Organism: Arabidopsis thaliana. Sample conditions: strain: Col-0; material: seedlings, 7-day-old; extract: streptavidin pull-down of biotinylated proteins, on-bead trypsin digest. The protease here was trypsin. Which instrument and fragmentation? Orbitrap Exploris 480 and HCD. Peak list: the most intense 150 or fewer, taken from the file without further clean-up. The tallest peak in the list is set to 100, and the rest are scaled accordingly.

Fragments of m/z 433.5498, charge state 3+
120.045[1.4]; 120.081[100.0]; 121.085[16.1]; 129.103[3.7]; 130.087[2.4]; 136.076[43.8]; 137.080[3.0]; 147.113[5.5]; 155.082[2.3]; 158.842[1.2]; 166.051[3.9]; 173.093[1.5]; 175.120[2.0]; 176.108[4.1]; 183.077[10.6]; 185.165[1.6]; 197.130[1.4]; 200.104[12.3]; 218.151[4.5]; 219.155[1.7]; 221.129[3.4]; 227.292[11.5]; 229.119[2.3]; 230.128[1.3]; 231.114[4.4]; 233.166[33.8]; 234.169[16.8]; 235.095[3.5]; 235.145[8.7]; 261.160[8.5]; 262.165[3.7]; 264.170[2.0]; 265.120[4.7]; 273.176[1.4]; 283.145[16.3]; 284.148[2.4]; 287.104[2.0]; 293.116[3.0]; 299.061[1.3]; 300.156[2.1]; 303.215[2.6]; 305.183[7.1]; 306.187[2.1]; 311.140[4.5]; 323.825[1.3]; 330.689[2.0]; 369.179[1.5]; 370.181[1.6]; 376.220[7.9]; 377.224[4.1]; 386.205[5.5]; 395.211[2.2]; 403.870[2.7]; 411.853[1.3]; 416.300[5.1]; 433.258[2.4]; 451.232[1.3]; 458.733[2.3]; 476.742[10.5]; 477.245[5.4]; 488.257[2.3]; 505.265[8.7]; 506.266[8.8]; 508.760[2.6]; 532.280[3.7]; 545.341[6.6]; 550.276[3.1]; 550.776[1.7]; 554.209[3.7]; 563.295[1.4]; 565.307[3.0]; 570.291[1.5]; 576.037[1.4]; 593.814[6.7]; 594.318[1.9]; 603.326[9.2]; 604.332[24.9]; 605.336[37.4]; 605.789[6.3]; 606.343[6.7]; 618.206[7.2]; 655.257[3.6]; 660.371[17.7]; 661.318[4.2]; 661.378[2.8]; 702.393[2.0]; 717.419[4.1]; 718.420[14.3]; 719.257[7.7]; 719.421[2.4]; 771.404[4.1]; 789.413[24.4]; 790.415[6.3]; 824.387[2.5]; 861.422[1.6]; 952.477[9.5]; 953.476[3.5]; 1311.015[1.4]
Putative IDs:
1) AQFYEDEIRK: 0.99
Elemental formula: C58H87N15O19
Monoisotopic mass: 1297.6303 Da
Mass error: -2.1 ppm
Neutral mass: 1297.628 Da
Residues whose order the peaks leave open: A1-Q2
Marked peaks: imm(F) = 120.081, imm(F) M+1 = 121.085, y1-H2O = 129.103, y1-NH3 = 130.087, imm(Y) = 136.076, imm(Y) M+1 = 137.080, y1 = 147.113, b2-NH3 = 183.077, b2 = 200.104, y4-H2O(2+) = 264.170, YE-CO internal = 265.120, y4(2+) = 273.176, FY-CO internal = 283.145, FY-CO internal M+1 = 284.148, YE internal = 293.116, y2 = 303.215, FY internal = 311.140, y5(2+) = 330.689, y6-H2O(2+) = 386.205, y6(2+) = 395.211, y3 = 416.300, y7(2+) = 476.742, y7(2+) M+1 = 477.245, y4 = 545.341, y8(2+) = 550.276, y8(2+) M+1 = 550.776, y9-NH3(2+) = 605.789, y5 = 660.371, y5 M+1 = 661.378, y6-H2O = 771.404, y6 = 789.413, y6 M+1 = 790.415, y7 = 952.477, y7 M+1 = 953.476